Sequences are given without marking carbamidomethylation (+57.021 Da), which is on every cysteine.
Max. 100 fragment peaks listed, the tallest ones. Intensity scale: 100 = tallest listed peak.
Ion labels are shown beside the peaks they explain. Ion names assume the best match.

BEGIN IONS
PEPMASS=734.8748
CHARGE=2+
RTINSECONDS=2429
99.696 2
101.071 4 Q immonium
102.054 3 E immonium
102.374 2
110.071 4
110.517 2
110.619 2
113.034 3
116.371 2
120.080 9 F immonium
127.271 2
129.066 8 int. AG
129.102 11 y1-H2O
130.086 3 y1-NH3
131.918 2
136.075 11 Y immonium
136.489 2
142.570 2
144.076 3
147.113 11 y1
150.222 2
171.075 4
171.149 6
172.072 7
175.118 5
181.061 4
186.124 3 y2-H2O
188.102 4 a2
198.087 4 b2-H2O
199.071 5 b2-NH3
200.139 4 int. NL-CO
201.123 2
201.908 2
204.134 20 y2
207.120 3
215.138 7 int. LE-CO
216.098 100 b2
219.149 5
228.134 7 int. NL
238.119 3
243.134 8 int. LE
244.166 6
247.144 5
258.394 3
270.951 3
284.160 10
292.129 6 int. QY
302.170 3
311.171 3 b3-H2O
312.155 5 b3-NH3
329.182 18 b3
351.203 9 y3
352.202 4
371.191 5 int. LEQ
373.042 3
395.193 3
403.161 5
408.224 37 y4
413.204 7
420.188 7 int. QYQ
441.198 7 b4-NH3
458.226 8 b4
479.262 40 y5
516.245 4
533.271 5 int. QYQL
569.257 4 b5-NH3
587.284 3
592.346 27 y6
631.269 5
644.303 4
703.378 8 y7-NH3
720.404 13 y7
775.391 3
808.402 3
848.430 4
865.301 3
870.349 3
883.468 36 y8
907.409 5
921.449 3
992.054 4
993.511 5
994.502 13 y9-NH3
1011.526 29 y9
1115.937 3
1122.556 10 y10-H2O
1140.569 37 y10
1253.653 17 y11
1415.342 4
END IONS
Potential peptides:
- TNLEQYQLAGFGK	0.99
Mods: none | Formula: C66H101N17O21 | Monoisotopic mass: 1467.7358 Da | Error: -0.5 ppm | Share of listed intensity explained: 76% | Bonds covered: 11 of 12 | Neutral mass: 1467.735 Da

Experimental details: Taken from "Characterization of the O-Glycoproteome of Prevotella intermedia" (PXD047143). Sample origin: Prevotella intermedia ATCC 25611 = DSM 20706. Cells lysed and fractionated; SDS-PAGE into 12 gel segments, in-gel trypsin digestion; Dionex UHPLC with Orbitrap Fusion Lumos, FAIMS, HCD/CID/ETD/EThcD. Recorded for this sample: strain: ATCC 25611. The digest was prepared with trypsin. Acquisition instrument: Orbitrap Fusion Lumos.